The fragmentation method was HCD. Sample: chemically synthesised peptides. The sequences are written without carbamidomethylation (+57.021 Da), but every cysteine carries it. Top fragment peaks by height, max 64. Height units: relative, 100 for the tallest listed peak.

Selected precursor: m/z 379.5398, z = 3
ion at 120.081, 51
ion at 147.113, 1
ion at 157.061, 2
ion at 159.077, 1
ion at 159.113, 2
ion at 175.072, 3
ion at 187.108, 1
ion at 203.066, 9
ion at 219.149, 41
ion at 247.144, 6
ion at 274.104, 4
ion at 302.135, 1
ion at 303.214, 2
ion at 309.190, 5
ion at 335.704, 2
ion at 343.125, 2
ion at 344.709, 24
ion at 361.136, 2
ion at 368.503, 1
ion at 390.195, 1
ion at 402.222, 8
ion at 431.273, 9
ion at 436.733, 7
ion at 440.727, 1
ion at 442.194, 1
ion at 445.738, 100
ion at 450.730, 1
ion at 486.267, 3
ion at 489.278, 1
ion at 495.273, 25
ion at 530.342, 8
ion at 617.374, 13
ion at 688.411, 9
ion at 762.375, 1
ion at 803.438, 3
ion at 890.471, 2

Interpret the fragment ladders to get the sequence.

From precursor m/z 379.5398 and charge 3+, the neutral mass comes to 1135.598 Da.

For the y series, read from the C-terminus and start from water plus a proton (19.018):
y1 147.113: +128.095 = K
y2 303.214: +156.101 = R
y3 431.273: +128.059 = Q
y4 530.342: +99.069 = V
y5 617.374: +87.032 = S
y6 688.411: +71.037 = A
y7 803.438: +115.027 = D
y8 890.471: +87.033 = S
Beyond the last y ion, up to the whole peptide (MH+): 246.13 = a mass that would fit F + V

What the steps support is <246.13>SDASVQRK; they leave the rest open.

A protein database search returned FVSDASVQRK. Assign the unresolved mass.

FV weighs 246.137, for the gap of 246.13.
The whole peptide comes to 1135.599 Da, against 1135.598 measured.

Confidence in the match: 0.99
Marked peaks: 120.081 Imm-F | 147.113 y1+ | 159.077 internal AS | 159.113 internal VS-CO | 175.072 internal SD-CO | 187.108 internal VS | 203.066 internal SD | 219.149 a2+ | 247.144 b2+ | 274.104 internal SDA | 302.135 internal VSD | 303.214 y2+ | 309.190 y5++ | 335.704 y6-H2O++ | 344.709 y6++ | 361.136 internal SDAS | 402.222 y7++ | 431.273 y3+ | 436.733 y8-H2O++ | 445.738 y8++ | 486.267 y9-H2O++ | 495.273 y9++ | 530.342 y4+ | 617.374 y5+ | 688.411 y6+ | 803.438 y7+ | 890.471 y8+